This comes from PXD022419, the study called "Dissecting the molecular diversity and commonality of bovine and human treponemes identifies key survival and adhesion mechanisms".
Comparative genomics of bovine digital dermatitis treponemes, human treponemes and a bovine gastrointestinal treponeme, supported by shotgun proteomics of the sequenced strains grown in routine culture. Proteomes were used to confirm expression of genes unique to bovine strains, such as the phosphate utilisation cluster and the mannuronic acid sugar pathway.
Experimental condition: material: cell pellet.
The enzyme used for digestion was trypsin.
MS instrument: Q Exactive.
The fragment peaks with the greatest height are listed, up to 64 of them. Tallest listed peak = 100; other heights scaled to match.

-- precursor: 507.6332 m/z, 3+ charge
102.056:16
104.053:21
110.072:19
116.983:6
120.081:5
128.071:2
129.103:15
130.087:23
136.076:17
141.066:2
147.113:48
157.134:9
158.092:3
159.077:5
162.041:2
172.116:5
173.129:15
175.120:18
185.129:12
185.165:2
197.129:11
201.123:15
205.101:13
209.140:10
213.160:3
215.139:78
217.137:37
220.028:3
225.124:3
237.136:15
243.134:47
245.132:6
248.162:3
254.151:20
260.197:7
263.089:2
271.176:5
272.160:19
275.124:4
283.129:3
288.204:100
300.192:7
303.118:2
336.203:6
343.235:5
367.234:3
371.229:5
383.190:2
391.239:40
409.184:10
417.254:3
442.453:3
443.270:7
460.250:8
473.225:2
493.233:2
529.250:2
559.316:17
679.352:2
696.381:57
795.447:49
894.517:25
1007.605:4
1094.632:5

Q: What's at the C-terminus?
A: Arginine, symbol R.

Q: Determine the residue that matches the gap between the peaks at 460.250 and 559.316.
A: For a gap of 99.066, the match is valine (V), with residue mass 99.068.

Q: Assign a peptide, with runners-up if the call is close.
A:
1. LELASLVVHVGDLR | secure, 99%

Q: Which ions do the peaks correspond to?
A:
102.056 Imm-E
110.072 Imm-H
141.066 AS-H2O internal
157.134 LA-CO internal
158.092 y1-NH3
159.077 AS internal
173.129 SL-CO internal
175.120 y1
185.129 LA internal
185.165 LV-CO internal
201.123 SL internal
209.140 VH-CO internal
213.160 LV internal
215.139 a2
225.124 b2-H2O
237.136 VH internal
243.134 b2
254.151 LAS-H2O internal
271.176 y2-NH3
272.160 LAS internal
288.204 y2
300.192 SLV internal
336.203 VVH internal
371.229 ASLV internal
409.184 HVGD internal
460.250 y4
559.316 y5
679.352 y6-NH3
696.381 y6
795.447 y7
894.517 y8
1007.605 y9
1094.632 y10

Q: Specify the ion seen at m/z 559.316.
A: The ion y5 gives the peak at m/z 559.316; it corresponds to the last 5 residues (VGDLR), charge 1+.

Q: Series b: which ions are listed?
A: b2.